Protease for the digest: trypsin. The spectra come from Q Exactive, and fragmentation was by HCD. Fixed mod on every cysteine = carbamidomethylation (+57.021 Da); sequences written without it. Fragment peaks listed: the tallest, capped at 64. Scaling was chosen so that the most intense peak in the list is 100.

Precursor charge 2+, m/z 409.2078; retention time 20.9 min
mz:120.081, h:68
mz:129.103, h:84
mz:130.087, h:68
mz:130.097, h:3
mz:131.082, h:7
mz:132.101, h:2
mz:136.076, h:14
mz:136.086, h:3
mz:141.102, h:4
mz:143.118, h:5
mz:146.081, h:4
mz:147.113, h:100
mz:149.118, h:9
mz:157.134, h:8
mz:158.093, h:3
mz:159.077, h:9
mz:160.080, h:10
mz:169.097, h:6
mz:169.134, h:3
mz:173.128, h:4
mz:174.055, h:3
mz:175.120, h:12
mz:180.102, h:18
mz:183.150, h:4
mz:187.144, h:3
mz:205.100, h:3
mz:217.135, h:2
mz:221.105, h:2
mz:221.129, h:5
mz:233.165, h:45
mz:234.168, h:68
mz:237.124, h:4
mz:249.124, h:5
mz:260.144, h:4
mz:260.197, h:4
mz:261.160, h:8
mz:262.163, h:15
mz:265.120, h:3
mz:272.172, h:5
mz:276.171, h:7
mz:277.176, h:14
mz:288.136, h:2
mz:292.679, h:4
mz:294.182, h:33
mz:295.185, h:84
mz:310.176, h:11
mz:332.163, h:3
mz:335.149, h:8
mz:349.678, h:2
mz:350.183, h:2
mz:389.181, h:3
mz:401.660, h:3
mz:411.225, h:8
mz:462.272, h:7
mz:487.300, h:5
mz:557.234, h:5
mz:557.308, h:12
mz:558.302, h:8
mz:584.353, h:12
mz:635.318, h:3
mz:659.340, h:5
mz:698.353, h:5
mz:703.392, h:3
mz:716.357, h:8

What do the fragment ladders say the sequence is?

A neutral mass of 816.401 Da follows from the precursor at m/z 409.2078 with charge 2+.

Starting from water plus a proton (19.018), the y series reads from the C-terminus:
y1 147.113: +128.095 = K
y2 310.176: +163.063 = Y
y3 411.225: +101.049 = T
y5 659.340: +248.115 = possibly F + T
y6 716.357: +57.017 = G
The gap from the last y ion to the whole peptide (MH+) is 101.05, which corresponds to T

Partial sequence: TG[gap 248.115]TYK.

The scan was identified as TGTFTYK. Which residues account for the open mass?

248.115 = TF (calculated 248.116)
Whole peptide: calculated 816.402 Da, measured 816.401.

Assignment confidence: 99%
Peak annotations: 147.113 = y(1) | 129.103 = y(1)-H2O | 120.081 = immonium F | 130.087 = y(1)-NH3 | 136.076 = immonium Y | 310.176 = y(2) | 159.077 = b(2) | 716.357 = y(6) | 411.225 = y(3) | 131.082 = a(2) | 659.340 = y(5) | 698.353 = y(6)-H2O | 389.181 = b(4)-H2O | 349.678 = y(6)-H2O²⁺